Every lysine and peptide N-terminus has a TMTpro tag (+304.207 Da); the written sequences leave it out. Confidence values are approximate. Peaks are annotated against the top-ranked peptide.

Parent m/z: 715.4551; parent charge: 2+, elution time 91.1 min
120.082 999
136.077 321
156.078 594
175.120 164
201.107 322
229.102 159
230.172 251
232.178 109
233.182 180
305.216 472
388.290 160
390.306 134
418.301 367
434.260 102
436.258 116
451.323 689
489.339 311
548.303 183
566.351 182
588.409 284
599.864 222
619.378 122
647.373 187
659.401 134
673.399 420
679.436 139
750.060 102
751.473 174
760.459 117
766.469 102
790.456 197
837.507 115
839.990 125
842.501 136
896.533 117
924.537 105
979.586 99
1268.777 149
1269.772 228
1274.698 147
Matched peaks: 451.323 -> y1 +K; 566.351 -> y2 +D; 679.436 -> y3 +I; 842.501 -> y4 +Y; 418.301 -> b1 +L; 489.339 -> b2 +A; 588.409 -> b3 +V; 751.473 -> b4 +Y; 979.586 -> b6 +ID; 924.537 -> y5-17; 390.306 -> a1; 136.077 -> immonium Y; 305.216 -> whole tag
Candidates: {"LAVYIDK": 0.99}
PTMs: only the fixed ones
Molecular formula: C55[13C]14H114N10[15N]4O17
Monoisotopic mass: 1428.8837 Da
Intensity explained: 37%
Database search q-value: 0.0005
Protein's organism: Mus musculus
Stretches of unproven order: none

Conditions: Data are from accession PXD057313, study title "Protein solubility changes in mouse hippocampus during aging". Organism: Mus musculus. The sample: run type: fraction series; material: hippocampus; fraction: 15. The protease used was trypsin. The spectra come from Orbitrap Exploris 480, and fragmentation was by HCD.